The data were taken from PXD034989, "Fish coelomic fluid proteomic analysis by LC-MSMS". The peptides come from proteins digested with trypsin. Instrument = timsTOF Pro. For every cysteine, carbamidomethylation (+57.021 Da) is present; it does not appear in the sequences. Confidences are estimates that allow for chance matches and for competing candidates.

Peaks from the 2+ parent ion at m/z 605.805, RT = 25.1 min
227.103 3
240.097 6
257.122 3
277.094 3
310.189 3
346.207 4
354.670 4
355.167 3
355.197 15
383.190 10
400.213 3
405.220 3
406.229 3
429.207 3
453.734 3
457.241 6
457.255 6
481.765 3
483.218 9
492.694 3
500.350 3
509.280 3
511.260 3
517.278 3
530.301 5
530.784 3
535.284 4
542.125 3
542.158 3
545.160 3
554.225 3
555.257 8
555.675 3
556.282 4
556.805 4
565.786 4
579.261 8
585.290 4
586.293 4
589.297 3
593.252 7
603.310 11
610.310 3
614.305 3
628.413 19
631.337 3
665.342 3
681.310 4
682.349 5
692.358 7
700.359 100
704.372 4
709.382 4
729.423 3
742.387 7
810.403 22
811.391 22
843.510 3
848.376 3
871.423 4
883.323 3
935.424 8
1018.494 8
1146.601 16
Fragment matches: 346.207: y3 | 603.310: y5 | 700.359: y6 | 383.190: b4 | 457.241: y4-NH3 | 585.290: y5-H2O | 682.349: y6-H2O | 810.403: y7-H2O | 811.391: y7-NH3 | 848.376: b8-NH3 | 355.197: a4 | 227.103: internal PE | 257.122: internal QQ | 483.218: internal QPEQ
Hits:
1) (pyro)-QTGLQPEQQAK - very likely
Mods: cyclisation to pyroglutamate on the N-terminus; Chemical formula: C51H83N15O19; Monoisotopic mass: 1209.5990 Da; Protein match: Venom factor isoform X1 (LOC106592053, A0ABM3DZ83); Measured neutral mass: 1209.595 Da